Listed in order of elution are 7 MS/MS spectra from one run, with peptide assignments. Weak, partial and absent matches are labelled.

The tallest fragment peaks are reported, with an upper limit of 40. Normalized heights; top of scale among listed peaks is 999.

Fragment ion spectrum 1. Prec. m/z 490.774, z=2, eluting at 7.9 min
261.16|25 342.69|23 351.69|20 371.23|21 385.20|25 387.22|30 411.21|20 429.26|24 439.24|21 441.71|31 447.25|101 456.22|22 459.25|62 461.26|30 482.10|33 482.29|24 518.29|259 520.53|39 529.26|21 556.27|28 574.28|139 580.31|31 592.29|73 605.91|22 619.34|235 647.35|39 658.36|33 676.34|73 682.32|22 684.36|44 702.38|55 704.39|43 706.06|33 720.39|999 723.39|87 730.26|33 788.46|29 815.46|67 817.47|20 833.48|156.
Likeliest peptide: FLTTAK(+57.02)DK [0.45]; else FLTTAKD(+57.02)K [0.25]; else other [0.30]
Localization is not certain.
Precursor neutral mass: 979.533 Da
Fragment annotation (best match):
m/z 447.25: y3
m/z 518.29: y4
m/z 619.34: y5
m/z 720.39: y6
m/z 833.48: y7
m/z 261.16: b2
m/z 815.46: y7-H2O
m/z 702.38: b6-NH3
m/z 351.69: b6-NH3++
m/z 459.25: internal TTAK(+57.02)

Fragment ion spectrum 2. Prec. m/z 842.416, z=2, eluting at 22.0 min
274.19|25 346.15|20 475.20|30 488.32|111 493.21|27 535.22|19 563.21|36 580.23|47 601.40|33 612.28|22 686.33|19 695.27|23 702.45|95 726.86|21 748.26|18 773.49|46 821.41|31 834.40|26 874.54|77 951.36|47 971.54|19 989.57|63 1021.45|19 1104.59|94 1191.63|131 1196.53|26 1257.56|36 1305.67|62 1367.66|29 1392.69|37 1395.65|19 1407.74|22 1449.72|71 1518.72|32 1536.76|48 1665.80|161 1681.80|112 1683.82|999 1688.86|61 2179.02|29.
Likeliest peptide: FSGSNSGNTATLTISRA [0.90]
Matched intensity: 56%
Protein match: Immunoglobulin lambda variable 3-9 (IGLV3-9, A0A075B6K5)
Precursor neutral mass: 1682.817 Da
Residues whose order the peaks leave open: G7-A17
Fragment annotation:
m/z 1104.59: y11
m/z 1191.63: y12
m/z 1305.67: y13
m/z 1392.69: y14
m/z 1449.72: y15
m/z 1536.76: y16
m/z 493.21: b5
m/z 580.23: b6
m/z 475.20: b5-H2O
m/z 563.21: b6-NH3
m/z 1683.82: precursor

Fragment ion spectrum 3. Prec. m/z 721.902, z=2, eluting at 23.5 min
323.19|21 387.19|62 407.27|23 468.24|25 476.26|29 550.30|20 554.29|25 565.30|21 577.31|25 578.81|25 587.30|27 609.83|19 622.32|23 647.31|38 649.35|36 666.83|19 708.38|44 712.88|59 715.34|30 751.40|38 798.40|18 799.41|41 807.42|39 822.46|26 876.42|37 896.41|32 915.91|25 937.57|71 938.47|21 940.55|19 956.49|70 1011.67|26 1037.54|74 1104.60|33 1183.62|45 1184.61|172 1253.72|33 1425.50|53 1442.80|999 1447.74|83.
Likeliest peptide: (+57.02)-AKDLHLSDVFLK [0.15]; else AKDLH(+57.02)LSDVFLK [0.10]; else AK(+57.02)DLHLSDVFLK [0.05]; else AKD(+57.02)LHLSDVFLK [0.05]; else other [0.65]
Localization is not certain.
Precursor neutral mass: 1441.789 Da
Fragment annotation (best match):
m/z 407.27: y3
m/z 708.38: y6
m/z 622.32: b5
m/z 822.46: b7
m/z 1183.62: b10
m/z 649.35: y11-NH3++
m/z 468.24: b4-NH3
m/z 1442.80: precursor

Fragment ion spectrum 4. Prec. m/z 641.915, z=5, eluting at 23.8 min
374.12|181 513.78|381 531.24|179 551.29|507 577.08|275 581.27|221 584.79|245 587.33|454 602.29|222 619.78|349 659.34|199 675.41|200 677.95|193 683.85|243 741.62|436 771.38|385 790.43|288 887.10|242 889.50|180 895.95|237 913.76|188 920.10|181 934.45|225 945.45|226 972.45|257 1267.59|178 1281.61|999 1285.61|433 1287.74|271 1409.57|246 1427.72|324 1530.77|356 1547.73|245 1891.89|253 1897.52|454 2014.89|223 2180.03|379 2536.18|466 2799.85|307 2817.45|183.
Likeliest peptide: unidentified
Precursor neutral mass: 3204.539 Da

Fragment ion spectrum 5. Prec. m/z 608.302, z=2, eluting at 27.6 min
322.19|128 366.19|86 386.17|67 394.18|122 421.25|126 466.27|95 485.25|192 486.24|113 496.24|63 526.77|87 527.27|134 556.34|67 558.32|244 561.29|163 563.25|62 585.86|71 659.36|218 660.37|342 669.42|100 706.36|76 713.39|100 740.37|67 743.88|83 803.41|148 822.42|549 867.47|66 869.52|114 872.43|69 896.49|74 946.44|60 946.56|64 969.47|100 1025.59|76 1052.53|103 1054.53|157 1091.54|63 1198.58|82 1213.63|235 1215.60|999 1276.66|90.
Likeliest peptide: none found
Precursor neutral mass: 1214.589 Da

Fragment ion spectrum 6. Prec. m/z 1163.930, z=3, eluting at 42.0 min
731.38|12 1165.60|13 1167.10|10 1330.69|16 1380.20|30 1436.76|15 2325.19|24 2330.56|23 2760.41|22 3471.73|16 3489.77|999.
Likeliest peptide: DQFNLIVFSTEATQWRPSLVPASAENVN(+0.98)KAR [0.25]; else DQFNLIVFSTEATQWRPSLVPASAEN(+0.98)VNKAR [0.25]; else other [0.50]
Localization is not certain.
Precursor neutral mass: 3488.768 Da
Fragment annotation (best match):
m/z 2325.19: y21
m/z 1330.69: y24++
m/z 1380.20: y25++
m/z 1436.76: y26++
m/z 731.38: b6
m/z 1165.60: b10
m/z 1167.10: b20++

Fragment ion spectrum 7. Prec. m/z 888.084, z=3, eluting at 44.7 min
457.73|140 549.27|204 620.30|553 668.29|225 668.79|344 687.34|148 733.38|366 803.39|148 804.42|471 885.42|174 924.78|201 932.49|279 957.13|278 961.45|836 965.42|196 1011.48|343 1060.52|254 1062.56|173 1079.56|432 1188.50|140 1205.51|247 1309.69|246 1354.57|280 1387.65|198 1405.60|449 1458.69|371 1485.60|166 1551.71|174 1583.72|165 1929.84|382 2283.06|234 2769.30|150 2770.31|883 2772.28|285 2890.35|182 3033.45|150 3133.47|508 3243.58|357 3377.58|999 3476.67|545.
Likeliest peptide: YYGGGYGSTQATFMVFQALAQ(-17.03)YQK [0.20]; else YYGGGYGSTQATFMVFQALAQYQ(-17.03)K [0.20]; else other [0.60]
Localization is not certain.
Precursor neutral mass: 2661.230 Da
Fragment annotation (best match):
m/z 549.27: y4
m/z 620.30: y5
m/z 733.38: y6
m/z 804.42: y7
m/z 932.49: y8
m/z 1079.56: y9
m/z 1929.84: b18
m/z 1188.50: b12-H2O

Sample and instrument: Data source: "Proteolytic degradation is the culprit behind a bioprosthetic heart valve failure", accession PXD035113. Organism of origin: Homo sapiens. Leaflet tissue homogenised in T-PER with protease inhibitors, acetone precipitation, urea, DTT/iodoacetamide, trypsin digestion, C18 ZipTip desalting; nanoUHPLC C18 (Bruker Fifteen column), timsTOF Pro DDA-PASEF, positive mode. The sample was digested using trypsin.